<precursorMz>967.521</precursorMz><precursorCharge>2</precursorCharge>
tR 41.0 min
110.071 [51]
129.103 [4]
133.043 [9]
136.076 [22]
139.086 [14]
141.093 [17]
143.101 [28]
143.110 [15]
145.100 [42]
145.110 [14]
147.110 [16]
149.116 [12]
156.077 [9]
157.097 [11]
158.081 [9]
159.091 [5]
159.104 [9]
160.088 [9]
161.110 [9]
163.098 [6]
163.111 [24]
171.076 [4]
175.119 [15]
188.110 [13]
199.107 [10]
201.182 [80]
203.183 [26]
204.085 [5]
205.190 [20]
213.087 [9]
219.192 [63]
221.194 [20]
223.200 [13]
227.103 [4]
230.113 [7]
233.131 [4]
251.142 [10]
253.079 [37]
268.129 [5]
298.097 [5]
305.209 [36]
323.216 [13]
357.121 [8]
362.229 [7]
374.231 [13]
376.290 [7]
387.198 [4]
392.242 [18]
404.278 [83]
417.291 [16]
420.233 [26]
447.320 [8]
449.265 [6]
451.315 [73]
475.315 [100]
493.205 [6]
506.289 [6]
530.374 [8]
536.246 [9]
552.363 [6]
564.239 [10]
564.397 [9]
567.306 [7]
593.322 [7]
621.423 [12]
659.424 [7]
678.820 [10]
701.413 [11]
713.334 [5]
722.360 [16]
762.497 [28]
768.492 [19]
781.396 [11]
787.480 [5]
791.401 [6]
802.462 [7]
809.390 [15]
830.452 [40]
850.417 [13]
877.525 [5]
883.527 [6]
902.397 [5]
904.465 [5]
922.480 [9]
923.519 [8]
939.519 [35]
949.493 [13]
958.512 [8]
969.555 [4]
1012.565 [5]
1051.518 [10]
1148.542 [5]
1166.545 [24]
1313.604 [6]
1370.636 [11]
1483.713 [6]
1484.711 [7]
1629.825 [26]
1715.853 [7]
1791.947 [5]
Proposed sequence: (+304.21)-SGGSESLEDFGIK(+304.21), probability 99%
Modifications: an iTRAQ 8-plex tag on the N-terminus and an iTRAQ 8-plex tag on K13; Formula: C70[13C]14H136N20[15N]2O29; Bond coverage: 12 of 12; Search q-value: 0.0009; Source protein: Putative tetratricopeptide repeat protein 1 (C7M84_012130, A0A3R7QJN5); Location: 91-103; Organism: Penaeus vannamei
Matched peaks: {"y1+": 451.315, "b9+": 1166.545, "y4+": 768.492, "b1+": 392.242, "b5+": 722.360, "b6+": 809.390, "y3+": 621.423, "b11+": 1370.636, "a6+": 781.396, "b8+": 1051.518, "y2+": 564.397, "b7+": 922.480, "precursor-H2O++": 958.512, "b12+ 13C": 1484.711, "b4+": 593.322, "b12+": 1483.713, "y5+": 883.527, "b10+": 1313.604, "b3+": 506.289, "b2+": 449.265, "b9-H2O+": 1148.542, "y6+": 1012.565, "b7-H2O+": 904.465}

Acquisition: The origin of the sample is Penaeus vannamei. Sample conditions: material: hepatopancreas; treatment: white spot syndrome virus infection; time: 12 h post infection. Enzyme: trypsin. Instrument | Q Exactive HF.